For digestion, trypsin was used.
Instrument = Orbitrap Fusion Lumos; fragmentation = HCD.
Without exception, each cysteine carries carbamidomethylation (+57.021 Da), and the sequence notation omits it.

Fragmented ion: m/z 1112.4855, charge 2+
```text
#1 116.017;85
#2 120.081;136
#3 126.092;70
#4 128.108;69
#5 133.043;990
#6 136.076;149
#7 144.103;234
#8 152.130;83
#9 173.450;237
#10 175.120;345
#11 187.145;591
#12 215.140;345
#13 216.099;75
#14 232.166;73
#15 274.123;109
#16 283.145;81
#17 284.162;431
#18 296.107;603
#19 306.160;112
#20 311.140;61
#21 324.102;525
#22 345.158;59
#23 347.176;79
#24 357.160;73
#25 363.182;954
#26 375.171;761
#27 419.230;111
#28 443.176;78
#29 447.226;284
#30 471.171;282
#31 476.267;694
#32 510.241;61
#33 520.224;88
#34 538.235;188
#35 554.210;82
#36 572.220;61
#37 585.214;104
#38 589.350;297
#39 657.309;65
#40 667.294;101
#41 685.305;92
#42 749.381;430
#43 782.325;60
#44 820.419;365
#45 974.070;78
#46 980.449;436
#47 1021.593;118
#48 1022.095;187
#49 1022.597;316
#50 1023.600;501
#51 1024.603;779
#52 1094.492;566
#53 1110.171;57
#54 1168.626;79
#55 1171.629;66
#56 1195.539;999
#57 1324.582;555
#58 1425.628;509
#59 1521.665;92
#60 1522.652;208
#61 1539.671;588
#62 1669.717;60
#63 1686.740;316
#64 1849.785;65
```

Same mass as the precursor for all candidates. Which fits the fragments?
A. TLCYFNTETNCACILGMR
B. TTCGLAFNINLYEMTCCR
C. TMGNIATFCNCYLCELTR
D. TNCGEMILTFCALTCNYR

A - TLCYFNTETNCACILGMR. The matched b and y ions number 18 for A, 1 for B, 1 for C and 2 for D.

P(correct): 99%
Assignments:
- 175.120: y1
- 306.160: y2
- 363.182: y3
- 476.267: y4
- 589.350: y5
- 749.381: y6
- 820.419: y7
- 980.449: y8
- 1094.492: y9
- 1195.539: y10
- 1324.582: y11
- 1425.628: y12
- 1539.671: y13
- 1686.740: y14
- 215.140: b2
- 375.171: b3
- 538.235: b4
- 685.305: b5
- 1521.665: y13-18
- 1522.652: y13-17
- 1669.717: y14-17
- 357.160: b3-18
- 520.224: b4-18
- 667.294: b5-18
- 782.325: b6-17
- 187.145: a2
- 347.176: a3
- 510.241: a4
- 657.309: a5
- 216.099: int. NT
- 274.123: int. LC
- 283.145: int. YF-28
- 296.107: int. CY-28
- 311.140: int. YF
- 324.102: int. CY
- 345.158: int. ACI
- 471.171: int. CYF
- 585.214: int. CYFN
- 120.081: F immonium
- 133.043: C(cam) immonium
- 136.076: Y immonium